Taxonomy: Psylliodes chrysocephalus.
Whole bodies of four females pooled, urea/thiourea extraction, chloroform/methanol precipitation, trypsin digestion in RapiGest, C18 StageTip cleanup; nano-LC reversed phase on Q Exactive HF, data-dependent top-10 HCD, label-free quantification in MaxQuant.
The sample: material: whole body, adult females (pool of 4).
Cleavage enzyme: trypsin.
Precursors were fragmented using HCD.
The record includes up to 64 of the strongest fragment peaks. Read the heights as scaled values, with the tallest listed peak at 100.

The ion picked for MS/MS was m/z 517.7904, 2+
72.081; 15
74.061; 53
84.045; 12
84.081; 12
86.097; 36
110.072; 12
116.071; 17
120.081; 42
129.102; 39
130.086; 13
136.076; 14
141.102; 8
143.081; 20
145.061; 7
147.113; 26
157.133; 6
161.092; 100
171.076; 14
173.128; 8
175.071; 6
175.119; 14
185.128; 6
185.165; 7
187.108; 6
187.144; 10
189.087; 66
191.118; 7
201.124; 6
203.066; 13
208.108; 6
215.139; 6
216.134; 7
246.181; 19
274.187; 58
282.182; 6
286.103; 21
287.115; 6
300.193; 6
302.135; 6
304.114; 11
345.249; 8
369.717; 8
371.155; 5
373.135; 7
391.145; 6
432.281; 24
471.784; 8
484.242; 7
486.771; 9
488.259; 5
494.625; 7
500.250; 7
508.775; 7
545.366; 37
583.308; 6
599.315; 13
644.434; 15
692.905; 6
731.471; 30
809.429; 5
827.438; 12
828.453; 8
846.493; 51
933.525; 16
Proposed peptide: TSDSVLSVVK
Assignment confidence: very high, 99%
Modifications: none | Chemical formula: C44H79N11O17 | Monoisotopic mass: 1033.5655 Da | Precursor mass error: +0.7 ppm | Intensity explained: 64% | Bond coverage: 9 of 9 | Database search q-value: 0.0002 | From protein: Succinyl-CoA:3-ketoacid-coenzyme A transferase (PSYICH_LOCUS3813, A0A9P0G913) | Position in protein: 290-299 | Protein's organism: Psylliodes chrysocephalus | Residues whose order the peaks leave open: none
Assignments:
y1 147.11
y2 246.18
y3 345.25
y4 432.28
y5 545.37
y6 644.43
y7 731.47
y8 846.49
y9 933.53
b2 189.09
b3 304.11
b4 391.15
y1-H2O 129.10
y1-NH3 130.09
b2-H2O 171.08
b3-H2O 286.10
b4-H2O 373.14
a1 74.06
a2 161.09
LS-CO internal 173.13
SD-CO internal 175.07
SV internal 187.11
LS internal 201.12
SD internal 203.07
SVL-H2O internal 282.18
SVL internal 300.19
DSV internal 302.14
imm(V) 72.08
imm(K-NH3) 84.08
imm(L/I) 86.10